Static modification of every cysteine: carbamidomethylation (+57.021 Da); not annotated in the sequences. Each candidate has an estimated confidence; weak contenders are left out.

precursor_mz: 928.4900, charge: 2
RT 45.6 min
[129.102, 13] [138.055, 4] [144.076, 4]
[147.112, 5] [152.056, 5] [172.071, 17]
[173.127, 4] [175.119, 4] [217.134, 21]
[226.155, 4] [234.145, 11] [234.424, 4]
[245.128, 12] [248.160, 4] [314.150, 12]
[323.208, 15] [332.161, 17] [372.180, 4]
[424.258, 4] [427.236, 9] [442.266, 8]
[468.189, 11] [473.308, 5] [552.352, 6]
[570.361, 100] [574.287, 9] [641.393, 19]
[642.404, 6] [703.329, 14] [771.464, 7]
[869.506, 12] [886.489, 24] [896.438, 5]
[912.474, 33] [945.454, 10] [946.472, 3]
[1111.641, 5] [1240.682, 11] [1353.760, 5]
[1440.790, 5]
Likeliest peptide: (+43.01)-QPFSIEEIEVAPPKTK [0.99]
Elemental formula: C84H134N20O27
Calculated mass: 1854.9727 Da
Share of listed intensity explained: 67%
Cleavages seen: 11 of 15
Protein: All-trans-retinol dehydrogenase [NAD(+)] ADH7 (ADH7, P40394)
Taxon: Homo sapiens
Observed mass: 1854.965 Da
Matched peaks: 129.102 = y1-H2O, 144.076 = a1, 147.112 = y1, 172.071 = b1, 217.134 = int PF-CO, 226.155 = int PK, 245.128 = int PF, 248.160 = y2, 314.150 = int PFS-H2O, 323.208 = int PPK, 332.161 = int PFS, 473.308 = y4, 552.352 = y5-H2O, 570.361 = y5, 574.287 = int PFSIE, 641.393 = y6, 703.329 = int PFSIEE, 869.506 = y8, 1111.641 = y10, 1240.682 = y11, 1353.760 = y12, 1440.790 = y13

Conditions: The sample derives from Homo sapiens. Sample conditions: material: lung tissue; clinical group: lung squamous cell carcinoma tumor; method: label-free LC-MS/MS, Q Exactive, basic reversed-phase fractionation; fraction: bRPLC fraction 05. Protease for the digest: trypsin. Ion dissociation was performed by HCD.